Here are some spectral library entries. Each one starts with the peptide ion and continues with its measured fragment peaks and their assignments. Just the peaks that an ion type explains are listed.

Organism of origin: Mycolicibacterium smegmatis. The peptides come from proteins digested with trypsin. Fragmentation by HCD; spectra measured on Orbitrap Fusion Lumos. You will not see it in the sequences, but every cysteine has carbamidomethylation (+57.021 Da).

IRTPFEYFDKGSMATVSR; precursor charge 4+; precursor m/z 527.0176
175.12[173] y1
262.15[482] y2
361.22[580] y3
371.24[331] b3
372.71[291] b6^2
462.26[927] y4
468.75[167] y9^2
533.30[386] y5
587.36[265] a5
590.79[328] y11-H2O^2
599.80[588] y11^2
615.36[671] b5
681.33[661] y12^2
721.36[312] b12^2
744.40[999] b6
808.39[602] y8
907.46[351] b7
1051.51[128] y10
1169.56[197] b9
Confidence in the match: 99%

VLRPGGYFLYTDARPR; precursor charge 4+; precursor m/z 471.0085
175.12[91] y1
185.16[133] a2
250.16[828] y4^2
272.17[142] y2
358.19[127] y6^2
439.73[999] y7^2
496.27[829] y8^2
556.96[397] y14^3
569.80[426] y9^2
580.35[298] b6
594.65[554] y15^3
614.33[71] y5
715.42[297] a7
743.42[356] b7
862.49[151] a8
890.49[120] b8
Confidence in the match: 99%